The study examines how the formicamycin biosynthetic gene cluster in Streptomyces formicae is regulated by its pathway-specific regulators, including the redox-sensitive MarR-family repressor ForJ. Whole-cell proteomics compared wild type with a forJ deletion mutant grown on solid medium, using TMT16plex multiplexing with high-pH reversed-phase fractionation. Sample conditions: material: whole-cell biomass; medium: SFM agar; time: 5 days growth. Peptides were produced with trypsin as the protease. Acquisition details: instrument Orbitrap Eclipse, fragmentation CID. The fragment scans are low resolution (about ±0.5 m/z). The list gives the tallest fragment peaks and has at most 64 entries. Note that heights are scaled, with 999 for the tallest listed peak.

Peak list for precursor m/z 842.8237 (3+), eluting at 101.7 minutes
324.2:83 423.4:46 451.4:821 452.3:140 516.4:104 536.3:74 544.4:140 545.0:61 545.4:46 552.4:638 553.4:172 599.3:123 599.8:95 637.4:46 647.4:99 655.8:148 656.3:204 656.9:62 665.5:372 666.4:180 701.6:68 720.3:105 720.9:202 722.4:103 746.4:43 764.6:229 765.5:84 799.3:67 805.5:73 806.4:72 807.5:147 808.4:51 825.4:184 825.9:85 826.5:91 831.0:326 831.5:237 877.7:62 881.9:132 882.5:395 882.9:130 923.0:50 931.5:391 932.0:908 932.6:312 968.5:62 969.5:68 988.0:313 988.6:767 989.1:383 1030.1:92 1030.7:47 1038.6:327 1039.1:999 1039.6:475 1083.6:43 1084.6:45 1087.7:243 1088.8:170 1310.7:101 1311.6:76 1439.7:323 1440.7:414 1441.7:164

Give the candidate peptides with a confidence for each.
[+304.2071]-C[+57.0215]VVAAYDGGLEPILVLTK[+304.2071]
Confidence in the match: 99%

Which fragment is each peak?
y1 at 451.4 | y2 at 552.4 | b14++ at 882.5 | b15++ at 931.5 | y3 at 665.5 | b17++ at 1038.6 | b11 at 1439.7 | b16++ at 988.0 | y7 at 1087.7 | y4 at 764.6 | b13++ at 825.4 | y3 13C at 666.4 | y2 13C at 553.4 | y7 13C at 1088.8 | b10++ at 655.8 | y7++ at 544.4 | y1 13C at 452.3 | b9++ at 599.3 | b11++ at 720.3 | y11++ at 722.4 | b10 at 1310.7 | y4 13C at 765.5 | b10 13C at 1311.6 | a2 at 536.3 | b5 at 805.5 | b6 at 968.5 | y5 at 877.7 | b7 at 1083.6 | y4-H2O at 746.4

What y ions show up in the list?
y1, y2, y3, y4, y5, y7 and y11.

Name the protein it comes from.
Small ribosomal subunit biogenesis GTPase RsgA (rsgA, A0A291QFY2), residues 142 to 159.

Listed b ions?
b5, b6, b7, b9, b10, b11, b13, b14, b15, b16 and b17.